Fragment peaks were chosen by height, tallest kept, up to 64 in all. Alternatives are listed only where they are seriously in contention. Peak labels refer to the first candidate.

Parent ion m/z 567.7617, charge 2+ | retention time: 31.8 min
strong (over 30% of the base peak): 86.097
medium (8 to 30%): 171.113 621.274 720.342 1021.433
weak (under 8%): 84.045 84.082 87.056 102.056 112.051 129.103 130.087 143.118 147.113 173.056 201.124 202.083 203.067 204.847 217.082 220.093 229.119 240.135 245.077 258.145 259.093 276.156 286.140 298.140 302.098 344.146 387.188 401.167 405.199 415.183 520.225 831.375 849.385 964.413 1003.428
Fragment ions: 84.045: immonium E-H2O | 84.082: immonium K-NH3 | 86.097: immonium L/I | 102.056: immonium E | 129.103: y1-H2O | 130.087: y1-NH3 | 143.118: a2 | 147.113: y1 | 171.113: b2 | 173.056: internal GD | 201.124: internal VT | 217.082: internal TD | 229.119: internal EV | 245.077: internal DE | 258.145: a3 | 259.093: internal EE | 276.156: y2 | 286.140: b3 | 302.098: internal GDE | 344.146: internal DEV | 387.188: y3-H2O | 401.167: internal GDEV | 405.199: y3 | 415.183: b4 | 520.225: y4 | 621.274: y5 | 720.342: y6 | 831.375: y7-H2O | 849.385: y7 | 964.413: y8 | 1003.428: y9-H2O | 1021.433: y9
Putative peptide: IGDEVTDEEK, very high, 99%
Modified residues: none | Molecular formula: C46H75N11O22 | Theoretical neutral mass: 1133.5088 Da | Mass error: +0.0 ppm | Share of listed intensity explained: 93% | Bond coverage: 9 of 9 | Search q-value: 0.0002 | Observed mass: 1133.509 Da

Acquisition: Proteolysis was carried out with trypsin. Measurements were performed with Q Exactive as the instrument.